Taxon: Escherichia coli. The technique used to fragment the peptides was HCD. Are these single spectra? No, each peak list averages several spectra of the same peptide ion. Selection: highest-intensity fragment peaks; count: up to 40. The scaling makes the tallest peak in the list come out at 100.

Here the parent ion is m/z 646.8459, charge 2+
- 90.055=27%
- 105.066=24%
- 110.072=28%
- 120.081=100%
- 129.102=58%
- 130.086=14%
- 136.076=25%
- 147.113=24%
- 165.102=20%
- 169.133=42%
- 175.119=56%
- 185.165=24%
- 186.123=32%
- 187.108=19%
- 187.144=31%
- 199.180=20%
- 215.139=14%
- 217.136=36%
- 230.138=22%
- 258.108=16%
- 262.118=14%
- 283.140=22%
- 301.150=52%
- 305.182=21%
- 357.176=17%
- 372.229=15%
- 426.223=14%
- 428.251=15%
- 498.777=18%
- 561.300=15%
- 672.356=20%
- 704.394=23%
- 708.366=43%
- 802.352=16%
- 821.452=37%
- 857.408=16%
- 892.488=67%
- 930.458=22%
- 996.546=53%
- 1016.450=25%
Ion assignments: Imm-F = 120.081, y(1)-H2O+ = 129.102, y(1)-NH3+ = 130.086, y(1)+ = 147.113, y(2)-H2O+ = 186.123, b(2)+ = 187.108, int AATG = 301.150, y(3)+ = 305.182, y(6)+ = 561.300, y(7)+ = 708.366, y(8)+ = 821.452, y(9)+ = 892.488
Match: VSN(deam)VAIFNAATGK (near certain)
Modifications: deamidation on N3; Monoisotopic mass: 1291.6772 Da; Intensity explained: 42%; Order taken from the database: V1-S2, N3-V4, N8-A10, T11-G12